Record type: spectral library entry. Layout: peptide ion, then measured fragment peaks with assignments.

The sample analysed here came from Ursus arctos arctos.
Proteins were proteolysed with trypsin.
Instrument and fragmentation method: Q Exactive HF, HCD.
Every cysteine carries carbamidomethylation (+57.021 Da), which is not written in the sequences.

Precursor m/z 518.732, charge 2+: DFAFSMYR
72.081 41
84.045 10
84.081 11
86.097 32
87.045 48
89.060 100
91.064 9
99.045 36
102.055 10
111.044 31
120.081 32 F immonium
125.060 8
129.102 16
131.070 10
133.086 86
135.091 17
136.076 12 Y immonium
143.118 9
151.097 14
155.070 28
157.075 9
173.081 12
175.086 9
175.119 12 y1
177.114 15
195.123 10
209.635 9
235.108 99 a2
239.149 7
244.165 14
263.103 40 b2
299.062 8
321.156 8 y2-NH3
413.227 9
457.255 13
501.281 70
556.255 31 y4
560.284 9
703.323 41 y5
774.360 50 y6
Match confidence: 98%